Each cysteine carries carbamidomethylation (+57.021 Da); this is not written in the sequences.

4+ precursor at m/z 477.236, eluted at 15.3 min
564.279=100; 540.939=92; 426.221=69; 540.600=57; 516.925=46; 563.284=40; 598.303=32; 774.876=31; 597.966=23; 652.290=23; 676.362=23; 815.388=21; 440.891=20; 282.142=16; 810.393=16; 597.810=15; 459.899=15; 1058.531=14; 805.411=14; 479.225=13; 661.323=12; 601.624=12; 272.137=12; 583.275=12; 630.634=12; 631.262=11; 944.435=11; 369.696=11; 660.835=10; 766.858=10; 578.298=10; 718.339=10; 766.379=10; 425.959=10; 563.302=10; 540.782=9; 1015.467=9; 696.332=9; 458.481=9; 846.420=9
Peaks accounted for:
  426.22 y3
  563.28 y4
  282.14 y4++
  676.36 y5
  805.41 y6
  660.84 y10++
  440.89 y10+++
  718.34 y11++
  479.23 y11+++
  774.88 y12++
  516.93 y12+++
  810.39 y13++
  540.60 y13+++
  564.28 y14+++
  597.97 y15+++
  272.14 y2-NH3
  766.38 y12-NH3++
  540.94 y13+++ M+1
  598.30 y15+++ M+1
Candidate peptides: {"NTAALDRETEELHHNR": "99%"}
Chemical formula: C77H124N28O29; Monoisotopic mass: 1904.9089 Da; Intensity explained: 71%; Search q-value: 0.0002; Precursor neutral mass: 1904.915 Da; Order taken from the database: R7-E10, H14-R16

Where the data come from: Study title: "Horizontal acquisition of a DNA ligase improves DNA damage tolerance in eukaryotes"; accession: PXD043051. Organism(s): Adineta vaga. Experimental condition: material: whole animal soluble protein extract. The enzyme used for digestion was trypsin. Mass spectrometer: timsTOF Pro.